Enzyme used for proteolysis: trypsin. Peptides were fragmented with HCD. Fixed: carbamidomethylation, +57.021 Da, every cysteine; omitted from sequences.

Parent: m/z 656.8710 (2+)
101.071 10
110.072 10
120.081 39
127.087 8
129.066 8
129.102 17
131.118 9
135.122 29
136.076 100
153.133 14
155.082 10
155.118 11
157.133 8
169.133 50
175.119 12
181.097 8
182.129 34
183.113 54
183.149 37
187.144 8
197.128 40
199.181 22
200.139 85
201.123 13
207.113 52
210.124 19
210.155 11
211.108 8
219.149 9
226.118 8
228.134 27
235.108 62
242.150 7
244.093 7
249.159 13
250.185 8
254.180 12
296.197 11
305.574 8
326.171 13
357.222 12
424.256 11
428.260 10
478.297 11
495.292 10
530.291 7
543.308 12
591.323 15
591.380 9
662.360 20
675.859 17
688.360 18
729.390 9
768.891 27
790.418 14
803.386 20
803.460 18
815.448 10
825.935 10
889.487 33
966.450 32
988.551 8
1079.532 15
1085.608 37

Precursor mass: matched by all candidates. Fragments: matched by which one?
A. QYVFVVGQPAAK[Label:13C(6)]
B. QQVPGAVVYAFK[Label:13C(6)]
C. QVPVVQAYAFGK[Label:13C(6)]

C, sequence QVPVVQAYAFGK[Label:13C(6)].

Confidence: very strong, 99%
Peak labels:
153.133 y1
210.155 y2
357.222 y3
428.260 y4
591.323 y5
662.360 y6
790.418 y7
889.487 y8
988.551 y9
1085.608 y10
543.308 y10++
228.134 b2
424.256 b4
135.122 y1-H2O
210.124 b2-H2O
211.108 b2-NH3
101.071 a1
200.139 a2
296.197 VPV internal
495.292 PVVQA internal
120.081 imm. F
136.076 imm. Y